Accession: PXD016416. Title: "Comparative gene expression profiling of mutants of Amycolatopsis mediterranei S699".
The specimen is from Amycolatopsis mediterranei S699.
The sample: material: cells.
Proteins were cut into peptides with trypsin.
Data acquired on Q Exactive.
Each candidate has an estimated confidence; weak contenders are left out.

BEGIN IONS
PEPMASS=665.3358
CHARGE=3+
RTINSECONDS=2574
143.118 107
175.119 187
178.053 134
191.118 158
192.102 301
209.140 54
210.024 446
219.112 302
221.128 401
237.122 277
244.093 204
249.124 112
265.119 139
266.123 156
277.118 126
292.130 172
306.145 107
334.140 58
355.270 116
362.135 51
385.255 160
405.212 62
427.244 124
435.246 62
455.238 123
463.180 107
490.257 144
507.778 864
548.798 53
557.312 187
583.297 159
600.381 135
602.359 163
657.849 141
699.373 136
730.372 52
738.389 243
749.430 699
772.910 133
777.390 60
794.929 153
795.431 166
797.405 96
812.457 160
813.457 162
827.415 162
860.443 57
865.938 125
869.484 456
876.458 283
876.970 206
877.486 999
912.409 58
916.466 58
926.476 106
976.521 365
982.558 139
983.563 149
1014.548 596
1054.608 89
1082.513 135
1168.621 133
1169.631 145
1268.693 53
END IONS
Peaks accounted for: 175.119 (y1); 385.255 (y3); 600.381 (y5); 812.457 (y7); 869.484 (y8); 435.246 (y8^2); 982.558 (y9); 1168.621 (y11); 265.119 (b2); 795.431 (y7-17); 362.135 (b3-18); 237.122 (a2); 813.457 (y7 isotope); 983.563 (y9 isotope); 1169.631 (y11 isotope)
Suggested sequence: YTDAFEVDALGPDSKPIR
Reliability: probable, 90%
Formula: C89H136N22O30
Share of listed intensity explained: 20%
Backbone bonds with an ion: 8 of 17